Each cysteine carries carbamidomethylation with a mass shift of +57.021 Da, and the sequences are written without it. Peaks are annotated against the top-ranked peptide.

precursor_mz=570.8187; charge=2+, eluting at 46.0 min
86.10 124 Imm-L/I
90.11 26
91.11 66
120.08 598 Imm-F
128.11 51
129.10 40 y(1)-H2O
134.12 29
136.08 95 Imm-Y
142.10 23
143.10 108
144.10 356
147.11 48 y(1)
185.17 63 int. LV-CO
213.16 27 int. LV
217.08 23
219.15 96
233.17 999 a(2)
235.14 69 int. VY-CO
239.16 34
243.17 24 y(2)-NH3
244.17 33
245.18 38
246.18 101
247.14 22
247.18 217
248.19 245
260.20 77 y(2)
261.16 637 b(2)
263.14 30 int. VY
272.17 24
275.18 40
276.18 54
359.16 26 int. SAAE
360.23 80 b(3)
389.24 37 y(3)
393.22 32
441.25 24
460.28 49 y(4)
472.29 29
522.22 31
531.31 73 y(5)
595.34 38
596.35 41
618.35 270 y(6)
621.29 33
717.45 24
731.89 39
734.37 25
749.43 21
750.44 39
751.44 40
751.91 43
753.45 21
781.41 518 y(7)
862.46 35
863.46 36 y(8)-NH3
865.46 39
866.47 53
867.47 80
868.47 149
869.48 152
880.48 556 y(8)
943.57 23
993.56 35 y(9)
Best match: FLVYSAAELK
Conf.: confident
Explained intensity: 63%
Backbone bonds with an ion: 9 of 9
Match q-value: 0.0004
Observed mass: 1139.623 Da

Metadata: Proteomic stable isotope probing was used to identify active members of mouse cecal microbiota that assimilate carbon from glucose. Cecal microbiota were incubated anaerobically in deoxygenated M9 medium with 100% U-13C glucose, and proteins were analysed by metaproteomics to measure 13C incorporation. The sample: organism: mouse cecal microbiota; treatment: 100% U-13C glucose labelling; medium: deoxygenated M9 medium with 0.3 g/L sodium thioglycolate; setting: anaerobic incubation. The digest was prepared with trypsin. Instrument and fragmentation method: Orbitrap Fusion Lumos, HCD.